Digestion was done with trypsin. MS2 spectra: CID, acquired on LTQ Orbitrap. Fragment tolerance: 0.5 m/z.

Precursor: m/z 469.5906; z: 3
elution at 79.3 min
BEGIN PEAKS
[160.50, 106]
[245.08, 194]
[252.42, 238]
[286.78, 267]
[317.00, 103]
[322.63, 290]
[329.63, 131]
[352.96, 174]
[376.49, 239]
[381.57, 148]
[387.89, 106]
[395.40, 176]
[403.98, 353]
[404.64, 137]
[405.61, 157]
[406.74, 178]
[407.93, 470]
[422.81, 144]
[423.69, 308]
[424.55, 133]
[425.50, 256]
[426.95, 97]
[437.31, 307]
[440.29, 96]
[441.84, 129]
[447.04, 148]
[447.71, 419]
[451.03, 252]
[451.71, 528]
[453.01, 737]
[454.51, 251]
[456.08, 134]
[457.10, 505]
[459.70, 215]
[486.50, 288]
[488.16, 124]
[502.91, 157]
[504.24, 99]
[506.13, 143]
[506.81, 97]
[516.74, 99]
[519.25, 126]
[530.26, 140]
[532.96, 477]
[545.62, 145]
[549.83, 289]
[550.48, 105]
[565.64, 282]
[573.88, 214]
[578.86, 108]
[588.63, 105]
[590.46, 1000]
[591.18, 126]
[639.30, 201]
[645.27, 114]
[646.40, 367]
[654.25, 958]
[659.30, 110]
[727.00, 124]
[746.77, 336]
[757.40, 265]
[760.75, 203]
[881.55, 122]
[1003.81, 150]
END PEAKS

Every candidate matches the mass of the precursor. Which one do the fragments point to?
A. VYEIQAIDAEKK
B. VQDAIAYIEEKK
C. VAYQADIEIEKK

B, that is, VQDAIAYIEEKK. b and y ions with a match: 6 for A, 8 for B and 6 for C.

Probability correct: 95%
Peak assignments: 590.46 y10 2+; 654.25 y11 2+; 532.96 y4 or y9 2+; 646.40 y5; 403.98 y3; 437.31 b8 2+